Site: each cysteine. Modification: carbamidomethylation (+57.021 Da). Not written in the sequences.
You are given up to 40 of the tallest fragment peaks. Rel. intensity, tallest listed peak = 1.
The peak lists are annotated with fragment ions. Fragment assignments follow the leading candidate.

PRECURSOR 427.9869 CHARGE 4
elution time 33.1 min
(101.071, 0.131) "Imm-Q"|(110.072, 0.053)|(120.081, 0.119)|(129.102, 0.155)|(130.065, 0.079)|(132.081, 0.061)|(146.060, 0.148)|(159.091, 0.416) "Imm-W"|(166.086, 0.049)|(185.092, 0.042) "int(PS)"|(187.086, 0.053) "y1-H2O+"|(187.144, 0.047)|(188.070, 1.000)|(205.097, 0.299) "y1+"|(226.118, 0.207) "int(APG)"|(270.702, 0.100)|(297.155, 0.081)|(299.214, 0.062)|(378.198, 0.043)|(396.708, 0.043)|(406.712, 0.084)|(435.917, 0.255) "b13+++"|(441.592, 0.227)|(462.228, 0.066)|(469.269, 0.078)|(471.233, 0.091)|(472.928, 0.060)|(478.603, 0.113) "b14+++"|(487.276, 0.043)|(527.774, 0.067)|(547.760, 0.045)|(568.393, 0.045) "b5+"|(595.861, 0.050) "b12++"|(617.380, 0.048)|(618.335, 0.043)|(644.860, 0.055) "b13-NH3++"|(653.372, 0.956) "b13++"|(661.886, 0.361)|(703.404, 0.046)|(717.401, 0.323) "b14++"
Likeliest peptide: LRKAVGPSRAPGDQAW
Confidence: 0.90
Could also be: none found
Formula: C75H121N25O21 | Precursor error: +0.9 ppm | Backbone bonds with an ion: 5 of 15 | Precursor neutral mass: 1707.918 Da | Order taken from the database: L1-V5, G6-G12

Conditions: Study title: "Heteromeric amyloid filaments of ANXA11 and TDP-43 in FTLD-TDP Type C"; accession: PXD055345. Derived from Homo sapiens. Experimental condition: material: prefrontal cortex, sarkosyl-insoluble filament extract; clinical group: FTLD-TDP type C; extract: sarkosyl-insoluble, chymotrypsin digest; fraction: 2. Peptides were generated by digestion with chymotrypsin. Mass spectrometer: Q Exactive Plus. Fragmentation method: HCD.